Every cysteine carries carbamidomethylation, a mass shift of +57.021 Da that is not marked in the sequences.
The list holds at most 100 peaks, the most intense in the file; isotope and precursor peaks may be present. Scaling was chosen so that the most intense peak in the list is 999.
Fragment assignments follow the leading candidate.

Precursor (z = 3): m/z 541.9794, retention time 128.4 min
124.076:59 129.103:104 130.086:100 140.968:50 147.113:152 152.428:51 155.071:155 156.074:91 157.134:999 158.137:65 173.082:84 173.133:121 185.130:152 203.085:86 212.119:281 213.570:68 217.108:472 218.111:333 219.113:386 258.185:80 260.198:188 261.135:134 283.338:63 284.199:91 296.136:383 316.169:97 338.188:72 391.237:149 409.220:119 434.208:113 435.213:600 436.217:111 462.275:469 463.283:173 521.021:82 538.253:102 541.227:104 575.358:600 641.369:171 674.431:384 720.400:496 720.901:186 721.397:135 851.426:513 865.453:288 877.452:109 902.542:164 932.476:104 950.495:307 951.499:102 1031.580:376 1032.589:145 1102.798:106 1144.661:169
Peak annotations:
147.11	y1 +K
260.20	y2 +L
391.24	y3 +M
462.28	y4 +A
575.36	y5 +L
674.43	y6 +V
902.54	y8 +EV
1031.58	y9 +E
1144.66	y10 +L
641.37	y11++ +H
720.40	y13++ +TG
185.13	b2 +AL
851.43	b8
950.50	b9 +V
129.10	y1-H2O
130.09	y1-NH3
932.48	b9-H2O
157.13	a2
258.19	a3
203.09	internal AM
284.20	internal VLA
296.14	internal TGH
316.17	internal LAM
409.22	internal LTGH
158.14	a2 iso1
463.28	y4 iso1
720.90	y13++ iso1
721.40	y13++ iso2
951.50	b9 iso1
1032.59	y9 iso1
Rank 1: ALTGHLEEVVLAMLK
P(correct): 0.99
Modifications: none
Elemental formula: C73H126N18O21S
Monoisotopic mass: 1622.9066 Da
Mass error: +6.0 ppm
Bond coverage: 12 of 14
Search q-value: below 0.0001
Species: Mus musculus
Observed mass: 1622.916 Da

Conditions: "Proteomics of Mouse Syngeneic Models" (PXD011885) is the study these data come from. The sample originates from Mus musculus. Conditions of this sample: strain: EL4; tumor type: T cell lymphoma; extract: membrane-enriched fraction. Proteolysis was carried out with trypsin. Peptides were fragmented with HCD and the spectra were recorded on Q Exactive.